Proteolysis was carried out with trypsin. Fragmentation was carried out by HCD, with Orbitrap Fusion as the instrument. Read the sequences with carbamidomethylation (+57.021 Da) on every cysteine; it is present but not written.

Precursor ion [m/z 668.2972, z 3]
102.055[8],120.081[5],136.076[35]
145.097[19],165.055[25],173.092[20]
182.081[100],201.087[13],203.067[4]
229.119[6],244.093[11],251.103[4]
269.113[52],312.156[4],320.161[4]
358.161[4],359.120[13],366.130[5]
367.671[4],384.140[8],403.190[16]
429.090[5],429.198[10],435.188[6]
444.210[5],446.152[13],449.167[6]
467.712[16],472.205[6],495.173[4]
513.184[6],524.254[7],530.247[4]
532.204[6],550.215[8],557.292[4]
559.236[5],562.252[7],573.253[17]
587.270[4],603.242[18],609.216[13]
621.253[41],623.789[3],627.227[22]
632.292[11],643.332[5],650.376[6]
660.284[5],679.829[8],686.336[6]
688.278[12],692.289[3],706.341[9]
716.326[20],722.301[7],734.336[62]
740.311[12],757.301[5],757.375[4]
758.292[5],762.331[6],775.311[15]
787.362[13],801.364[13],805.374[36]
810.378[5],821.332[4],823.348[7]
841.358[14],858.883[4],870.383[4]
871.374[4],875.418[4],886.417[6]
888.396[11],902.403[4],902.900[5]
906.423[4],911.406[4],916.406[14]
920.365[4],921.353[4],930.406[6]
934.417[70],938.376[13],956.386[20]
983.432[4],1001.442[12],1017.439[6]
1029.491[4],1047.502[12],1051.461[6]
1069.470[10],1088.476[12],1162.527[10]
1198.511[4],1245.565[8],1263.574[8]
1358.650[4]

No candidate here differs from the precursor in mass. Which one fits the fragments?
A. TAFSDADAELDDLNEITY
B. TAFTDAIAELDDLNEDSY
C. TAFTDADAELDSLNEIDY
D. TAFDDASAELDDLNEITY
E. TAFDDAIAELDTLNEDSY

E
The matched b and y ions number 3 for A, 9 for B, 4 for C, 6 for D and 21 for E.

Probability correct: 0.99
Fragment annotation:
y1	182.081
y2	269.113
y3	384.140
y4	513.184
y5	627.227
y6	740.311
y7	841.358
y8	956.386
y9	1069.470
y10	1198.511
b2	173.092
b3	320.161
b4	435.188
b5	550.215
b6	621.253
b7	734.336
b8	805.374
b9	934.417
b10	1047.502
b11	1162.527
b12	1263.574
y2-H2O	251.103
y3-H2O	366.130
y4-H2O	495.173
y5-H2O	609.216
y6-H2O	722.301
y7-H2O	823.348
y8-H2O	938.376
y9-H2O	1051.461
b5-H2O	532.204
b6-H2O	603.242
b7-H2O	716.326
b8-H2O	787.362
b9-H2O	916.406
b10-H2O	1029.491
b12-H2O	1245.565
b13-H2O	1358.650
a2	145.097
a7	706.341
a9	906.423
internal AE	201.087
internal DS	203.067
internal LD	229.119
internal NE	244.093
internal ELD	358.161
internal NED	359.120
internal AELD	429.198
internal DTLN	444.210
internal NEDS	446.152
internal AFDD	449.167
internal LNED	472.205
E immonium	102.055
F immonium	120.081
Y immonium	136.076